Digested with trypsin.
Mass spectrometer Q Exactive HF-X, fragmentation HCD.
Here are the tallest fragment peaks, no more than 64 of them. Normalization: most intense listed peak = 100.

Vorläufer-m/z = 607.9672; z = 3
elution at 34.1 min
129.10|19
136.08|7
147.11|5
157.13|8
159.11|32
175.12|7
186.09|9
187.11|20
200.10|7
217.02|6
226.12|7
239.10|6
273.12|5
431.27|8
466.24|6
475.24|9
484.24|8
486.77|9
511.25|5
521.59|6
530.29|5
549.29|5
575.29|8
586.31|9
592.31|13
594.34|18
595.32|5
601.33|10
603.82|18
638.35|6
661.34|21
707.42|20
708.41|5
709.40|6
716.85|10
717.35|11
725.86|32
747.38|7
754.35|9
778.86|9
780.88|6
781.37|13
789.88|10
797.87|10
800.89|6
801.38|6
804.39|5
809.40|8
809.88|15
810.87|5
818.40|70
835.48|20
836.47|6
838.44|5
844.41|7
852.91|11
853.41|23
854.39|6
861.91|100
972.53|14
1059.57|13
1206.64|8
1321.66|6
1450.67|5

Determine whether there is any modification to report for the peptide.
No.

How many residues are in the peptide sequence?
15 residues in total.

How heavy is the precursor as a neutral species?
1820.880 Da [(m/z − 1.00728) × 3].

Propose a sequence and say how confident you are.
VSGQEDFSHQLYQRK
Certainty: very high
Lower-ranked matches: nothing close

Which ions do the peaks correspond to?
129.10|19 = y1-H2O
136.08|7 = immonium Y
147.11|5 = y1
157.13|8 = ?
159.11|32 = a2
175.12|7 = ?
186.09|9 = int. GQ
187.11|20 = b2
200.10|7 = ?
217.02|6 = ?
226.12|7 = b3-H2O
239.10|6 = ?
273.12|5 = int. SGQ
431.27|8 = y3
466.24|6 = int. SHQL
475.24|9 = ?
484.24|8 = ?
486.77|9 = y7++
511.25|5 = ?
521.59|6 = ?
530.29|5 = y8++
549.29|5 = ?
575.29|8 = ?
586.31|9 = ?
592.31|13 = ?
594.34|18 = y4
595.32|5 = ?
601.33|10 = ?
603.82|18 = y9++
638.35|6 = ?
661.34|21 = y10++
707.42|20 = y5
708.41|5 = ?
709.40|6 = ?
716.85|10 = y11-H2O++
717.35|11 = y11-NH3++
725.86|32 = y11++
747.38|7 = ?
754.35|9 = ?
778.86|9 = ?
780.88|6 = y12-H2O++
781.37|13 = y12-NH3++
789.88|10 = ?
797.87|10 = ?
800.89|6 = ?
801.38|6 = ?
804.39|5 = ?
809.40|8 = y13-H2O++
809.88|15 = y13-NH3++
810.87|5 = ?
818.40|70 = y13++
835.48|20 = y6
836.47|6 = ?
838.44|5 = ?
844.41|7 = ?
852.91|11 = y14-H2O++
853.41|23 = y14-NH3++
854.39|6 = ?
861.91|100 = y14++
972.53|14 = y7
1059.57|13 = y8
1206.64|8 = y9
1321.66|6 = y10
1450.67|5 = ?

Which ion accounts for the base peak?
The peak at m/z 861.91 is assigned to y14++, which represents the last 14 residues (SGQEDFSHQLYQRK), charge 2+.

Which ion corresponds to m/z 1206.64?
m/z 1206.64, ion y9, the last 9 residues (FSHQLYQRK), charge 1+.

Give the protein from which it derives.
Protein angel homolog 1 (Angel1, Q8VCU0), residues 458 to 472.